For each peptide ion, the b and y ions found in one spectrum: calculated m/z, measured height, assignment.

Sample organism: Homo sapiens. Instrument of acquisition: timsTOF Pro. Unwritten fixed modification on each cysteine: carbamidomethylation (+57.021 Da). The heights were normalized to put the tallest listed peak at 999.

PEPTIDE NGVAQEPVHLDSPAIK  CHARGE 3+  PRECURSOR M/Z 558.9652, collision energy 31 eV
271.140(708) "b3+";
331.234(939) "y3+";
428.287(886) "y4+";
440.748(430) "y8++";
490.282(721) "y9++";
515.319(695) "y5+";
538.809(814) "y10++";
603.330(212) "y11++";
624.304(999) "b12++";
630.346(450) "y6+";
667.359(655) "y12++";
702.878(688) "y13++";
743.430(787) "y7+";
752.412(562) "y14++";
780.923(827) "y15++";
880.489(774) "y8+";
1076.610(748) "y10+";
1205.652(390) "y11+";
1333.711(298) "y12+"

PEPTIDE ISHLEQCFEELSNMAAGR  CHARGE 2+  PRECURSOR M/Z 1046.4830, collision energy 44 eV
338.182(556) "b3+";
505.255(711) "y5+";
580.309(700) "b5+";
706.330(968) "y7+";
708.367(628) "b6+";
1273.552(999) "b10+";
1641.700(773) "y14+"

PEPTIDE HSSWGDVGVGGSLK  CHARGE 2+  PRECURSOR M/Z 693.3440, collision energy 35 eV
461.272(635) "y5+";
560.340(811) "y6+";
716.430(588) "y8+";
826.348(905) "b8+";
925.416(999) "b9+";
1161.590(776) "y12+"

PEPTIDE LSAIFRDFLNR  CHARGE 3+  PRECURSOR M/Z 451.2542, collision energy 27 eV
272.160(437) "b3+";
385.245(999) "b4+";
402.224(376) "b7++";
532.313(605) "b5+";
664.341(394) "y5+";
688.414(346) "b6+";
803.441(281) "b7+";
820.442(342) "y6+";
967.511(138) "y7+"

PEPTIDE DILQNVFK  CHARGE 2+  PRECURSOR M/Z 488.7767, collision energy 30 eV
294.181(822) "y2+";
393.250(999) "y3+";
507.293(663) "y4+";
584.304(88) "b5+";
635.351(742) "y5+";
748.435(973) "y6+"

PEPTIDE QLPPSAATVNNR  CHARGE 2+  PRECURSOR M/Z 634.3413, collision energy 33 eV
339.203(419) "b3+";
603.321(999) "y5+";
674.358(823) "y6+";
745.395(358) "y7+";
865.478(709) "b9+";
929.480(554) "y9+"

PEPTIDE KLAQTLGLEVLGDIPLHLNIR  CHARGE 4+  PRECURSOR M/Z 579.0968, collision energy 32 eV
326.698(767) "y5++";
402.246(271) "y3+";
431.767(715) "y7++";
441.282(404) "b4+";
488.309(860) "y8++";
515.330(496) "y4+";
527.319(423) "b10++";
574.333(635) "y10++";
612.372(648) "b12++";
630.875(734) "y11++";
652.389(503) "y5+";
655.414(542) "b6+";
680.409(973) "y12++";
712.435(602) "b7+";
765.473(390) "y6+";
825.519(417) "b8+";
862.526(999) "y7+";
954.562(232) "b9+";
956.567(529) "b18++";
1053.630(443) "b10+";
1147.658(225) "y10+";
1260.742(390) "y11+"

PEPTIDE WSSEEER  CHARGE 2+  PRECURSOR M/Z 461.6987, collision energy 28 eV
304.162(519) "y2+";
361.151(514) "b3+";
433.204(363) "y3+";
562.247(480) "y4+";
649.279(999) "y5+"

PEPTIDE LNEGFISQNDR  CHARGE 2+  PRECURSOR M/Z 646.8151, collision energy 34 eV
290.146(519) "y2+";
532.247(556) "y4+";
619.279(999) "y5+";
732.363(680) "y6+";
879.432(475) "y7+";
889.441(491) "b8+";
936.453(173) "y8+";
1065.496(394) "y9+"